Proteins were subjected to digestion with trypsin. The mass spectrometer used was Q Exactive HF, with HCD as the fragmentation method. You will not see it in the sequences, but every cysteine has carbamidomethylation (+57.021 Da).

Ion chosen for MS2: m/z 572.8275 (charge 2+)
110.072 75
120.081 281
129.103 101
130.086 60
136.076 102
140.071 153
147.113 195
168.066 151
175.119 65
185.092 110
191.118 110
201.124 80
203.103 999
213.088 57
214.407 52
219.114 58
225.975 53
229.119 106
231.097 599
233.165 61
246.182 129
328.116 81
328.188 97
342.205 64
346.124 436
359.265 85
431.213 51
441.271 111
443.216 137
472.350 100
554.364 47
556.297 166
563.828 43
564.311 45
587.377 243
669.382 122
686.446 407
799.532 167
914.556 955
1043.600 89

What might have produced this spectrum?
TEDLVDILVK, probability 0.99

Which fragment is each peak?
y1-H2O: 129.103
y1-NH3: 130.086
y1: 147.113
internal DL-CO: 201.124
a2: 203.103
b2-H2O: 213.088
internal DL: 229.119
b2: 231.097
y2: 246.182
b3-H2O: 328.116
internal DLV: 328.188
internal DIL: 342.205
b3: 346.124
y3: 359.265
internal LVDI: 441.271
internal DLVD: 443.216
y4: 472.350
precursor-NH3^2: 564.311
y5: 587.377
y6: 686.446
y7: 799.532
y8: 914.556
y9: 1043.600

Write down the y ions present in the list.
y1, y2, y3, y4, y5, y6, y7, y8 and y9.

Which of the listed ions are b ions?
b2 and b3.

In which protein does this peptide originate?
Signal transducer and activator of transcription (F2P81_012770, A0A6A4SYC1), residues 249 to 258 (not unique: other genes encoding it, 2).